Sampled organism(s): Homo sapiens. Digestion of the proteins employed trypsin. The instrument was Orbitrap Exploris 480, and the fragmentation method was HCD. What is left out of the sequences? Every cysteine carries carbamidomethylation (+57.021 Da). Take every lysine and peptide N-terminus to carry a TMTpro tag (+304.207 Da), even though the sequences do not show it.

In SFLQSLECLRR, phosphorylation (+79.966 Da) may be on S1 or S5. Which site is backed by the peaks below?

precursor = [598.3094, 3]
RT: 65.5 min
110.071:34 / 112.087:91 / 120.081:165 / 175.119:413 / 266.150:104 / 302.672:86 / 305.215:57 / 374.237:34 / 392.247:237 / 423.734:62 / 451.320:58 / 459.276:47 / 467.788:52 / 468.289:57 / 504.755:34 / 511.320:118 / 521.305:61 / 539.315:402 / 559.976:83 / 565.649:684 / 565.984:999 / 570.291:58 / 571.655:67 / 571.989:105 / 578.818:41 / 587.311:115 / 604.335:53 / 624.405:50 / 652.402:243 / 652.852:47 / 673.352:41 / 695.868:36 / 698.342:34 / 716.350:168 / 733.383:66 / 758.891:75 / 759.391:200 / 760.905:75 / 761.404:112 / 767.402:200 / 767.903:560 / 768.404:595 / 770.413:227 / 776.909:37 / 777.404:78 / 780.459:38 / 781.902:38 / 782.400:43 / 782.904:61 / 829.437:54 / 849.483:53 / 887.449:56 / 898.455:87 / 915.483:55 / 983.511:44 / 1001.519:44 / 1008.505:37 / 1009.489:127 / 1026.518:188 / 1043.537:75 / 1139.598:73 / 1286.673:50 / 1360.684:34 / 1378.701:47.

The signal assigned to b1 at 392.247, b2 at 539.315 and b3 at 652.402 is compatible with S5 and not with S1. It sits on S5: SFLQS(ph)LECLRR.

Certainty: very high
Ions assigned: [(112.087, "immonium R-NH3"), (120.081, "immonium F"), (175.119, "y1"), (302.672, "y4 2+"), (305.215, "tag ion"), (392.247, "b1"), (423.734, "y6 2+"), (511.320, "a2"), (521.305, "b2-H2O"), (539.315, "b2"), (565.649, "prec-H3PO4 3+"), (565.984, "prec-H3PO4 3+ isotope"), (578.818, "y9-H3PO4 2+"), (587.311, "y4-NH3"), (604.335, "y4"), (624.405, "a3"), (652.402, "b3"), (716.350, "y5-NH3"), (733.383, "y5"), (780.459, "b4"), (829.437, "y6-NH3"), (849.483, "b5-H3PO4"), (915.483, "y7-H3PO4"), (1043.537, "y8-H3PO4")]